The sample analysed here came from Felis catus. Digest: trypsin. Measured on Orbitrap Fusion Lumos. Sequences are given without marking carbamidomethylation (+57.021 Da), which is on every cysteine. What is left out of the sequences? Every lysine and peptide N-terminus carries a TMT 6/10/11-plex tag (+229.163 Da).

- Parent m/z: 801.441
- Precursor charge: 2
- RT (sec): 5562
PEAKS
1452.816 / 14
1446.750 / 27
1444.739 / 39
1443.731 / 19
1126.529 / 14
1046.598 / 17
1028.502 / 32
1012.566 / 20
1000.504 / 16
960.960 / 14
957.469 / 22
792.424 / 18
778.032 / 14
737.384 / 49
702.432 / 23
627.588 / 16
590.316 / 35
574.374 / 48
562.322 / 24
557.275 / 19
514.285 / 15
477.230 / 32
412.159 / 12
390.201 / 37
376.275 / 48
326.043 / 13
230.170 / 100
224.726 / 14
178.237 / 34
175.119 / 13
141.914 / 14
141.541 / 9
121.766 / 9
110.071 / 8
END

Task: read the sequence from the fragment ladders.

The precursor at m/z 801.441 with charge 2+ has a neutral mass of 1600.867 Da.

Start at 19.018 (water plus a proton) and follow the y series from the C-terminus:
y1 376.275: +357.257 = K(+229.16)
y3 574.374: +198.099 = a gap that fits P + T (order open)
y? 702.432: +128.058 = a gap that fits Q, or A + G (order open)
y? 1012.566: +310.134 = a gap that fits F + Y (order open)
From the final y ion to the full peptide (MH+): 589.31 = residues not identified by this step

In the b series, reading runs from the N-terminus and begins at a proton (1.007):
b1 390.201: +389.194 = C(+57.02) with the terminal +229.16
b2 477.230: +87.029 = S
b3 590.316: +113.086 = L/I
b4 737.384: +147.068 = F
b6 957.469: +220.085 = a gap that fits G + Y (order open)
b7 1028.502: +71.033 = A
From the last b ion to the whole peptide (MH+, less water): 555.36 = residues not identified by this step

Across the two ladders, b 737.384 to the complement of y 702.432: 163.07 = Y
Across the two ladders, b 957.469 to the complement of y 702.432: 57.02 = G

From these steps alone: CSLFYGA[gap 198.099]K. Each L may be isoleucine.

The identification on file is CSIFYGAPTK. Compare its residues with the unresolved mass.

198.099 = PT (calculated 198.100)
The peptide's calculated mass is 1600.869 Da.

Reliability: 99%
Identified fragments: 230.170 intact tag, 376.275 y1, 390.201 b1, 477.230 b2, 562.322 a3, 574.374 y3, 590.316 b3, 702.432 y5, 737.384 b4, 957.469 b6, 1000.504 a7, 1012.566 y7, 1028.502 b7